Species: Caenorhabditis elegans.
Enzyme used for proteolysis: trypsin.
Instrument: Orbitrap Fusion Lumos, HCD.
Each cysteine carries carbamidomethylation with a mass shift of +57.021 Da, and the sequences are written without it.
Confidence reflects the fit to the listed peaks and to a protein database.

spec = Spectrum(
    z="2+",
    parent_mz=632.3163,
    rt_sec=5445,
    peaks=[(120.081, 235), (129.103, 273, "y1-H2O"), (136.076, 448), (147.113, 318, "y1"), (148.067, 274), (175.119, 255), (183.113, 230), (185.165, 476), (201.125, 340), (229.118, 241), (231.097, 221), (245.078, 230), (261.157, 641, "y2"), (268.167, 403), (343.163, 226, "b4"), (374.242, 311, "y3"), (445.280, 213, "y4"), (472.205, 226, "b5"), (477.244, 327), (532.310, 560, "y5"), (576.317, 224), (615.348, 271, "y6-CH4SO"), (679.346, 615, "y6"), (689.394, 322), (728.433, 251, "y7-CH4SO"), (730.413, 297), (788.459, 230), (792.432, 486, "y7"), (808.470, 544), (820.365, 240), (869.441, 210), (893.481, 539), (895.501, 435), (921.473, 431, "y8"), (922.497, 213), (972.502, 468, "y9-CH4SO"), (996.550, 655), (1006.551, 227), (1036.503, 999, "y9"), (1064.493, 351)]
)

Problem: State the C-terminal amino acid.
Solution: Lysine, K.

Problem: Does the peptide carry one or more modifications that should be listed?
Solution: Modified: yes (oxidation on M7).

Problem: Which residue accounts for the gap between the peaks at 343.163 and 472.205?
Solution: The gap equals 129.042 and corresponds to glutamate (E), which has a residue mass of 129.043.

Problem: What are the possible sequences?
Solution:
* GGIDEIM(+15.99)SAINK 0.99

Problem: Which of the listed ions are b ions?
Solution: b4 and b5.